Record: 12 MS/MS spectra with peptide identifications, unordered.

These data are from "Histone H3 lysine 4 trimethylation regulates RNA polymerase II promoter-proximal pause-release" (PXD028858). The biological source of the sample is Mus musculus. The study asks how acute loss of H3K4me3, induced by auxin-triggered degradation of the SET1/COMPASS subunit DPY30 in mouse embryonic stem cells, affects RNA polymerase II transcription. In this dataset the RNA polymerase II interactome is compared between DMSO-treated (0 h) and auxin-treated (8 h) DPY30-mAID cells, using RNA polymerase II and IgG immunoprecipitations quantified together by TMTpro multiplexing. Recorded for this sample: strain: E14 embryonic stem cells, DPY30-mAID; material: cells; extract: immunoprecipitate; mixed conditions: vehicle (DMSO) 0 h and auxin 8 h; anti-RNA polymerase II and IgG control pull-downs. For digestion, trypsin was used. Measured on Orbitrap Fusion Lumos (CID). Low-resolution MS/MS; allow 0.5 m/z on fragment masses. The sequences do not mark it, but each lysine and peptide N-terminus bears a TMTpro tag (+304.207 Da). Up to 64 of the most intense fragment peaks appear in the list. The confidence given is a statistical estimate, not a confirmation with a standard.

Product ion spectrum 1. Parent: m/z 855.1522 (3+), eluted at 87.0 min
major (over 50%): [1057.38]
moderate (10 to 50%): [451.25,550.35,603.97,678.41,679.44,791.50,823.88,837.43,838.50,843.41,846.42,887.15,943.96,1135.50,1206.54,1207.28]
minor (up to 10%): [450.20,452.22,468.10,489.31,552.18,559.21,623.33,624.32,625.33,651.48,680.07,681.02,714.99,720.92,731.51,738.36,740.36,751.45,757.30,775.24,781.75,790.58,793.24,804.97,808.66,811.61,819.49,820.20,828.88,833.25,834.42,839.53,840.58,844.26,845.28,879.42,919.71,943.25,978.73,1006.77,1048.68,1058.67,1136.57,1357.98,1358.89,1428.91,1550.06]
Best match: DGLM[Oxidation]TPTVAPNGAQVLQVK
Estimated probability: 0.90
Monoisotopic mass: 2562.4337 Da
Matched intensity: 54%
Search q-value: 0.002
Residues whose order the peaks leave open: D1-V8, P10-Q14
Fragment matches: 451.25 = y_1, 452.22 = y_1+i, 550.35 = y_2, 603.97 = b_9^2, 678.41 = y_3, 679.44 = y_10^2, 714.99 = y_11^2, 791.50 = y_4, 837.43 = b_14^2, 887.15 = b_15^2, 943.96 = b_16^2, 1057.38 = b_18^2, 1135.50 = b_8, 1136.57 = b_8+i, 1206.54 = b_9, 1428.91 = y_11

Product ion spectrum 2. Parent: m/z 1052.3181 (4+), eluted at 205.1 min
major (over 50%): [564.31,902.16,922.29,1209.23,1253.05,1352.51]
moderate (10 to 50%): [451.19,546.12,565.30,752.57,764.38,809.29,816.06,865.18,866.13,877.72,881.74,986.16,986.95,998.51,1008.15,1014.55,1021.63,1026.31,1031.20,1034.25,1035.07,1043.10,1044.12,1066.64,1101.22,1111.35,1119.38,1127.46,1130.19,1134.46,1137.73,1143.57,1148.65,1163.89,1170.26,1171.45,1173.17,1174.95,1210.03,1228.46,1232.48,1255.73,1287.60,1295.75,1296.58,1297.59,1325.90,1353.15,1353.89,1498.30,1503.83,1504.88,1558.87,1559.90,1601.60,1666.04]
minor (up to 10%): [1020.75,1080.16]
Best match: GSIEIPLRDTDEVIELDFDQLPEGDEVISILK
Estimated probability: 0.99
Monoisotopic mass: 4205.2492 Da
Matched intensity: 39%
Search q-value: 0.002
Residues whose order the peaks leave open: G1-L7, R8-D11, V13-I14, D17-Q20, P22-V27, S29-I30
Fragment matches: 451.19 = y_1, 564.31 = y_2, 565.30 = y_2+i, 752.57 = y_11^2, 764.38 = y_4, 816.06 = b_12^2, 877.72 = y_5, 922.29 = b_14^2, 986.95 = b_15^2, 1014.55 = b_7, 1034.25 = b_16-18^2, 1043.10 = b_16^2, 1295.75 = b_20^2, 1352.51 = b_21^2, 1353.15 = y_21^2, 1503.83 = y_11, 1504.88 = y_11+i

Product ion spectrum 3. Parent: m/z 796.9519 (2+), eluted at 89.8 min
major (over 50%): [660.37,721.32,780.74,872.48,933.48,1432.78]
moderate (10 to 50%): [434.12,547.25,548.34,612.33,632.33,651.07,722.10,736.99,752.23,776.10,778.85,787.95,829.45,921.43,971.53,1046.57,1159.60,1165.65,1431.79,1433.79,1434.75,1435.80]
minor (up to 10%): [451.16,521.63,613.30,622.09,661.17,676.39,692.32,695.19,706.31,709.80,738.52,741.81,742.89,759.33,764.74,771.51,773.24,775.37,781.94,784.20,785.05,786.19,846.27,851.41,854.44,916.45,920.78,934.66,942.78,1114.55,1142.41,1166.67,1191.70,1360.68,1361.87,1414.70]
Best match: ELIPDVYGNLR
Estimated probability: 0.99
Monoisotopic mass: 1591.8894 Da
Matched intensity: 47%
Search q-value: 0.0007
Residues whose order the peaks leave open: P4-D5, Y7-G8, N9-R11
Fragment matches: 434.12 = b_1, 547.25 = b_2, 548.34 = b_2+i, 632.33 = a_3, 660.37 = b_3, 721.32 = y_6, 787.95 = precursor-18^2, 854.44 = b_5-18, 872.48 = b_5, 916.45 = y_8-17, 933.48 = y_8, 934.66 = y_8+i, 971.53 = b_6, 1046.57 = y_9, 1159.60 = y_10, 1191.70 = b_8

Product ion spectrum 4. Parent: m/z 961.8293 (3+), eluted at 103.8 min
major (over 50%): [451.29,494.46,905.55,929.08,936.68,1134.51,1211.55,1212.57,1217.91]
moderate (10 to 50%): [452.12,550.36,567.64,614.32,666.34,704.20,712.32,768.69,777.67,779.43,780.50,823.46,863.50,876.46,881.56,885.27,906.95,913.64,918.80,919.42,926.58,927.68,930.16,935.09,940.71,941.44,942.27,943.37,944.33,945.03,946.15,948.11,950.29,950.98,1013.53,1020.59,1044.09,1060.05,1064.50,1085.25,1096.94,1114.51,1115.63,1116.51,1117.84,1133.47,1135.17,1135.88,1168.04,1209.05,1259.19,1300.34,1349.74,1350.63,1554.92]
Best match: SEGTLIDLSEGFSETSFNDVK
Estimated probability: 0.99
Monoisotopic mass: 2882.4682 Da
Matched intensity: 33%
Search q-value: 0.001
Residues whose order the peaks leave open: S1-I6, S9-E10, S13-E14, N18-D19
Fragment matches: 451.29 = y_1, 452.12 = y_1+i, 550.36 = y_2, 666.34 = b_10-18^2 or y_9^2, 704.20 = b_11^2, 777.67 = b_12^2, 779.43 = y_4, 780.50 = y_4+i, 823.46 = y_12-18^2, 905.55 = b_6, 926.58 = y_5, 927.68 = y_5+i, 1013.53 = y_6, 1020.59 = b_7, 1044.09 = b_17-18^2, 1114.51 = y_7, 1133.47 = b_8, 1168.04 = b_19^2, 1349.74 = b_10, 1350.63 = b_10+i

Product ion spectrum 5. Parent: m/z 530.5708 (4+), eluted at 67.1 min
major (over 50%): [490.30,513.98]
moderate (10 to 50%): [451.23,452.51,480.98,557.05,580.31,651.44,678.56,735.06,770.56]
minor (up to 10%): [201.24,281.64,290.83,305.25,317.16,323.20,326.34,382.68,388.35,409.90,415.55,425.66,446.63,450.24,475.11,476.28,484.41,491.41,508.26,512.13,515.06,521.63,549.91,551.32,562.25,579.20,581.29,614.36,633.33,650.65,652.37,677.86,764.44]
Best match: KLTM[Oxidation]EQIAEK
Estimated probability: 0.99
Monoisotopic mass: 2118.2540 Da
Matched intensity: 38%
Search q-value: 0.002
Residues whose order the peaks leave open: K1-M4
Fragment matches: 290.83 = y_2^2, 326.34 = y_3^2, 382.68 = y_4^2, 451.23 = y_1, 549.91 = b_4^2, 580.31 = y_2, 581.29 = y_2+i, 614.36 = b_5^2, 633.33 = y_3-18, 651.44 = y_3, 652.37 = y_3+i, 678.56 = b_6^2, 735.06 = b_7^2, 764.44 = y_4, 770.56 = b_8^2

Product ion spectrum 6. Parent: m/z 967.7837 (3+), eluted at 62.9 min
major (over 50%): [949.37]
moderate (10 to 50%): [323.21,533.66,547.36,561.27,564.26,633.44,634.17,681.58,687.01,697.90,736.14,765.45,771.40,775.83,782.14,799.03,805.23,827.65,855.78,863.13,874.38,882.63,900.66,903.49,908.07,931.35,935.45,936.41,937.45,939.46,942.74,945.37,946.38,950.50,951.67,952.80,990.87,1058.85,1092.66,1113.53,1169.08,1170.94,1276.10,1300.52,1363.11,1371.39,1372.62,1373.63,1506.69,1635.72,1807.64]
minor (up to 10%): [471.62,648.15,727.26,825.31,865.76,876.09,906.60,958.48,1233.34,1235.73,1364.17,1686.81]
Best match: IKEDGDEEGEGEEAEDEEQR
Estimated probability: 0.99
Monoisotopic mass: 2900.3292 Da
Matched intensity: 25%
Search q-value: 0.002
Residues whose order the peaks leave open: I1-D4, G5-D6, E7-E10, G11-E12, E13-A14, Q19-R20
Fragment matches: 561.27 = y_4, 634.17 = b_6^2, 805.23 = y_6, 855.78 = b_10^2, 949.37 = b_12^2, 1113.53 = b_15^2, 1170.94 = b_16^2, 1235.73 = b_17^2, 1300.52 = b_18^2, 1506.69 = y_13 or b_8-18, 1635.72 = y_14, 1807.64 = y_16

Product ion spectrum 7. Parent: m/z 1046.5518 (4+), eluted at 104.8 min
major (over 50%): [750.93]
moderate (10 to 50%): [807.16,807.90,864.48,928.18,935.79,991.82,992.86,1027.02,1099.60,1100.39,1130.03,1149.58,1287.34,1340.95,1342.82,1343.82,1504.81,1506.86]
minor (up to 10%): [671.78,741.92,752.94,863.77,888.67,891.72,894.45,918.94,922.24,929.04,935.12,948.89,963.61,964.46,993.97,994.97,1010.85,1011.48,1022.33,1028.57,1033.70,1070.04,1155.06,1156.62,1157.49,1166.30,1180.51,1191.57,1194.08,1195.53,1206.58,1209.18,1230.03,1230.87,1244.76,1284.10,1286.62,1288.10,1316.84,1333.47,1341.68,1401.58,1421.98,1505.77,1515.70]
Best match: VM[Oxidation]EVTFQGEYPATLVSQGAEIIPSGTEHPVFPK
Estimated probability: 0.90
Monoisotopic mass: 4182.1844 Da
Matched intensity: 21%
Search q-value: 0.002
Residues whose order the peaks leave open: V1-E9, P11-L14, S16-A19, E20-I21, P23-H28, P29-K33
Fragment matches: 807.16 = y_12^2, 891.72 = y_5, 928.18 = y_14^2, 1099.60 = y_18^2, 1149.58 = y_19^2, 1341.68 = b_9, 1342.82 = b_22^2, 1421.98 = y_24^2, 1504.81 = b_10, 1505.77 = b_10+i

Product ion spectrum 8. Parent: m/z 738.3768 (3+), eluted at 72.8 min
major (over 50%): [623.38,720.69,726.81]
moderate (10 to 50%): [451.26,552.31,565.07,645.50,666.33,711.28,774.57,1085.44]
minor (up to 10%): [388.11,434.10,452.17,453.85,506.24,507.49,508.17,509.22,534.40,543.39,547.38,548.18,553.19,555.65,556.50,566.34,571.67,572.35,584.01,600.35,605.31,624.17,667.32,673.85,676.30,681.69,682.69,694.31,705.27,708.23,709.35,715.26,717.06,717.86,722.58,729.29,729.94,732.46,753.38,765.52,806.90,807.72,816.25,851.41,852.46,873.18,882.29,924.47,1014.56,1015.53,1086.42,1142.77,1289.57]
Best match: VEGFNYAGM[Oxidation]GNSTNK
Estimated probability: 0.99
Monoisotopic mass: 2212.1080 Da
Matched intensity: 29%
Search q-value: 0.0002
Residues whose order the peaks leave open: V1-N5, G8-M9, G10-N11, T13-N14
Fragment matches: 451.26 = y_1, 452.17 = y_1+i, 565.07 = y_8^2, 600.35 = y_9^2, 645.50 = b_9^2, 666.33 = y_3, 667.32 = y_3+i, 753.38 = y_4, 774.57 = b_12^2, 816.25 = b_13-18^2 or b_13-17^2, 851.41 = b_5, 852.46 = b_5+i, 924.47 = y_6, 1014.56 = b_6, 1015.53 = b_6+i, 1085.44 = b_7, 1086.42 = b_7+i, 1289.57 = b_9

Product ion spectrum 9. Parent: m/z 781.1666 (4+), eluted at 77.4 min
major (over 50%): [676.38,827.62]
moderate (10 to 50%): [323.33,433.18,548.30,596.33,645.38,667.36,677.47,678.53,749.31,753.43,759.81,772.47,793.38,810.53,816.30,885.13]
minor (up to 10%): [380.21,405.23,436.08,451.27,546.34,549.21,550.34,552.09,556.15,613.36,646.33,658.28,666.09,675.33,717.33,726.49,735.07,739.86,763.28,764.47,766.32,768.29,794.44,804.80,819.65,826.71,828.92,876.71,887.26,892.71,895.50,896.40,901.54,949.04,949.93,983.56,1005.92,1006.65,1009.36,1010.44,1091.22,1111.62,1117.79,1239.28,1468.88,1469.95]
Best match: QGSVPPLQNQDPPGASENLENPPK
Estimated probability: 0.99
Monoisotopic mass: 3120.6337 Da
Matched intensity: 51%
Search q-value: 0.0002
Residues whose order the peaks leave open: G2-V4, P5-Q8, P12-E20
Fragment matches: 323.33 = y_3^2, 380.21 = y_4^2, 405.23 = a_1, 433.18 = b_1, 451.27 = y_1, 548.30 = y_2, 645.38 = y_3, 646.33 = y_3+i, 658.28 = b_4-18, 676.38 = b_4, 677.47 = b_4+i, 827.62 = y_13^2, 885.13 = y_14^2, 949.04 = y_15^2, 1005.92 = y_16^2, 1111.62 = b_8, 1239.28 = b_21^2, 1468.88 = b_11, 1469.95 = b_11+i

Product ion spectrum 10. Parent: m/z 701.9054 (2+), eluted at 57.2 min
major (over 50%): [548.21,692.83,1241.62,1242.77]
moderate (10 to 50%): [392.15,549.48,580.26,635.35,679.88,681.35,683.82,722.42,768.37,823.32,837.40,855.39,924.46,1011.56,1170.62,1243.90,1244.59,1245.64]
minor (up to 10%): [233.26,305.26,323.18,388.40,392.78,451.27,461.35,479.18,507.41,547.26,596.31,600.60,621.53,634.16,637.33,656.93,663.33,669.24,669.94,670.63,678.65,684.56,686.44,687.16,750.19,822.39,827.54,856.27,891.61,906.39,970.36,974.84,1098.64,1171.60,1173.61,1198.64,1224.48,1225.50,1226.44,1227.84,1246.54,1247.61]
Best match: SSTTSSPK
Estimated probability: 0.99
Monoisotopic mass: 1401.7961 Da
Matched intensity: 46%
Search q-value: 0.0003
Residues whose order the peaks leave open: P7-K8
Fragment matches: 392.15 = b_1, 451.27 = y_1 or a_2, 461.35 = b_2-18, 479.18 = b_2, 548.21 = y_2, 580.26 = b_3, 635.35 = y_3, 663.33 = b_4-18, 681.35 = b_4, 692.83 = precursor-18^2, 722.42 = y_4, 768.37 = b_5, 823.32 = y_5, 837.40 = b_6-18, 855.39 = b_6, 856.27 = b_6+i, 906.39 = y_6-18, 924.46 = y_6, 1011.56 = y_7

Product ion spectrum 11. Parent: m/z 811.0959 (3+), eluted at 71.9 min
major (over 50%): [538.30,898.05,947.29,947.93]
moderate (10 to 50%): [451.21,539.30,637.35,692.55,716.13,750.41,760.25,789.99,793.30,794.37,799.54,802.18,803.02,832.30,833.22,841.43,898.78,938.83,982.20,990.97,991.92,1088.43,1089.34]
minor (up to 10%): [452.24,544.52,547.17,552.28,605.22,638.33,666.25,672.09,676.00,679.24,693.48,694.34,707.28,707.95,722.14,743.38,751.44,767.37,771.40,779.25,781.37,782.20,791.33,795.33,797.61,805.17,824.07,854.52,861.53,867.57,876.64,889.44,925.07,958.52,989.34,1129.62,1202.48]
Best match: NAENQQVNNDSYLVSK
Estimated probability: 0.99
Monoisotopic mass: 2430.2636 Da
Matched intensity: 53%
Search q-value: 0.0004
Residues whose order the peaks leave open: N1-Q6, N9-S11
Fragment matches: 451.21 = y_1, 452.24 = y_1+i, 538.30 = y_2, 539.30 = y_2+i, 637.35 = y_3, 638.33 = y_3+i, 707.28 = b_10-18^2, 716.13 = b_10^2 or b_4-17, 750.41 = y_4, 751.44 = y_4+i, 760.25 = b_11^2, 832.30 = b_12-18^2, 841.43 = b_12^2, 898.05 = b_13^2, 947.93 = b_14^2, 989.34 = b_6, 990.97 = b_15^2, 1088.43 = b_7, 1089.34 = b_7+i, 1202.48 = b_8

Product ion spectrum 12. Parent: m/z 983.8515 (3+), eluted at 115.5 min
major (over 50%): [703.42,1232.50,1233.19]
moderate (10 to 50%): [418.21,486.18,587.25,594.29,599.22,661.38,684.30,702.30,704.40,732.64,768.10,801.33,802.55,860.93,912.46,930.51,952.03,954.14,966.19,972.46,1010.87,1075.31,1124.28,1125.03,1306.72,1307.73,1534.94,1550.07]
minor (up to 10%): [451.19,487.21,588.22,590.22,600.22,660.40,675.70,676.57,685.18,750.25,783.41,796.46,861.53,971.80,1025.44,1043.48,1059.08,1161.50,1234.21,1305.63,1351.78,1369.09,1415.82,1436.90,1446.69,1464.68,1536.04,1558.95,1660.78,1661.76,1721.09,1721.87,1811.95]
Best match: TALIPEEEYLAGEWLEVDTPLTR
Estimated probability: 0.99
Monoisotopic mass: 2948.5344 Da
Matched intensity: 57%
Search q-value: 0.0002
Residues whose order the peaks leave open: T1-L3, P5-E8, Y9-A11, P20-R23
Fragment matches: 486.18 = y_4, 487.21 = y_4+i, 587.25 = y_5, 588.22 = y_5+i, 590.22 = b_3, 594.29 = b_8^2, 684.30 = y_6-18, 685.18 = y_6-18+i, 702.30 = y_6, 703.42 = b_4, 704.40 = b_4+i, 768.10 = b_11^2, 783.41 = y_7-18, 796.46 = b_12^2, 801.33 = y_7, 860.93 = b_13^2, 912.46 = y_8-18 or b_6-17, 930.51 = y_8, 954.14 = b_14^2, 1010.87 = y_17^2 or b_15^2, 1025.44 = y_9-18, 1043.48 = y_9, 1075.31 = b_16^2 or y_18^2, 1125.03 = b_17^2, 1232.50 = b_19^2, 1415.82 = y_12, 1446.69 = b_10-17